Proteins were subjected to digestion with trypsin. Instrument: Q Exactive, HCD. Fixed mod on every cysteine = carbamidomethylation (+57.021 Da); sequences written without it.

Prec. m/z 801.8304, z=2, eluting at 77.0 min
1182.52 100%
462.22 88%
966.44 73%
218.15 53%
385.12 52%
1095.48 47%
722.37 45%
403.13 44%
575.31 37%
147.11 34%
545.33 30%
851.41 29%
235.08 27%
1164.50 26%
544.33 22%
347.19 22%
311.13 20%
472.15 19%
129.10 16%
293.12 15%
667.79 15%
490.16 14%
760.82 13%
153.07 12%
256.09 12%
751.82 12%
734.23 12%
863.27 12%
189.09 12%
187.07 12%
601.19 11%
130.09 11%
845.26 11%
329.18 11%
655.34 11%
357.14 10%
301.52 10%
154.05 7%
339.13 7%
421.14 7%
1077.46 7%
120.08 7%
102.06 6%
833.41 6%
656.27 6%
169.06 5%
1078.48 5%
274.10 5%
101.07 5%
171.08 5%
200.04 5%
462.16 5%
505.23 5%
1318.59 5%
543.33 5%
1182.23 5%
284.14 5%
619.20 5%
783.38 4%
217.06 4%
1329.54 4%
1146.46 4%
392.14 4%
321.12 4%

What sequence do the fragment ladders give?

The precursor m/z of 801.8304 at charge 2+ translates to a neutral mass of 1601.646 Da.

y series, read from the C-terminus, starting from water plus a proton (19.018):
y1 147.11: +128.09 = K
y2 218.15: +71.04 = A
y3 347.19: +129.04 = E
y4 462.22: +115.03 = D
y5 575.31: +113.09 = L/I
y6 722.37: +147.06 = F
y7 851.41: +129.04 = E
y8 966.44: +115.03 = D
y9 1095.48: +129.04 = E
y10 1182.52: +87.04 = S
Whole peptide (MH+) minus the last y ion: 420.13 = a gap of unknown composition

b series, N-terminal residue first, counted from a proton (1.007):
b? 187.07: +186.06 = possibly W, or A + D, or E + G
b? 274.10: +87.03 = S
b? 421.14: +147.04 = M(+15.99)

Putting the steps together: <186.06>SM[Oxidation]SEDEFLDEAK. This is not a full sequence. L = Leu or Ile.

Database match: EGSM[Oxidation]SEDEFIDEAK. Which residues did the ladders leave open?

Gap 186.06 -> EG (186.064)
Total: 1601.640 Da calculated, 1601.646 Da from the precursor.

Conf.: confident, 99%
What each peak is: 102.06: a1, 120.08: imm(F), 129.10: y1-H2O, 130.09: y1-NH3, 147.11: y1, 169.06: b2-H2O, 187.07: b2, 217.06: SM[Oxidation]-H2O internal, 218.15: y2, 235.08: SM[Oxidation] internal, 256.09: b3-H2O, 274.10: b3, 329.18: y3-H2O, 347.19: y3, 357.14: b4-CH4SO, 392.14: DEF internal, 403.13: b4-H2O, 421.14: b4, 462.22: y4, 490.16: b5-H2O, 505.23: DEFI internal, 575.31: y5, 619.20: b6-H2O, 656.27: y11-H2O++, 722.37: y6, 734.23: b7-H2O, 833.41: y7-H2O, 851.41: y7, 863.27: b8-H2O, 966.44: y8, 1095.48: y9, 1164.50: y10-H2O, 1182.52: y10